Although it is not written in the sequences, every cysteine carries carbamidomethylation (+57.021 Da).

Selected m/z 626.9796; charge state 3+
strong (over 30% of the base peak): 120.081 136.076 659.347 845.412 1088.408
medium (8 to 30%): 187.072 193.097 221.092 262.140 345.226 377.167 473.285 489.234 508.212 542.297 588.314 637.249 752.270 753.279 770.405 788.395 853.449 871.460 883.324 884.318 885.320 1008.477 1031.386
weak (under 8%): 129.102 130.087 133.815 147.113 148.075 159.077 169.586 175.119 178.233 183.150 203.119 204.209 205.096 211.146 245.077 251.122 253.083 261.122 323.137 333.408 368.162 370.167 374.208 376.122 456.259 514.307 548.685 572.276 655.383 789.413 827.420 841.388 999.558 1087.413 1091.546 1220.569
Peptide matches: {"LPAPYLDTYGEADQGLR": "almost certain, 99%"}
Modifications: none
Elemental formula: C84H127N21O28
Mass error: +0.5 ppm
Backbone bonds with an ion: 12 of 16
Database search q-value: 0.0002
Species: Trichoplusia ni
Measured neutral mass: 1877.917 Da
Residues whose order the peaks leave open: L1-P2, A3-Y5, G15-L16
Peak identities: 136.076 [Imm-Y] | 159.077 [GE-CO internal] | 175.119 [y1] | 183.150 [a2] | 187.072 [GE internal] | 193.097 [YG-CO internal] | 211.146 [b2] | 221.092 [YG internal] | 261.122 [PY internal] | 345.226 [y3] | 374.208 [PYL internal] | 456.259 [y4-NH3] | 473.285 [y4] | 489.234 [PYLD internal] | 514.307 [a5] | 542.297 [b5] | 588.314 [y5] | 655.383 [b6] | 659.347 [y6] | 770.405 [b7] | 788.395 [y7] | 845.412 [y8] | 853.449 [b8-H2O] | 871.460 [b8] | 1008.477 [y9] | 1091.546 [b10] | 1220.569 [b11]

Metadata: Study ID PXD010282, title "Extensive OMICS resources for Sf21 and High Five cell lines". Species listed for the study: Spodoptera frugiperda and Trichoplusia ni. Sample details: strain: High Five; material: cells; extract: tryptic peptides, high pH reversed-phase prefractionated; method: MaxQuant Andromeda peak list, HCD FTMS. The protein sample was treated with trypsin for digestion. Fragments with a clear isotope pattern were recalculated as singly charged ions.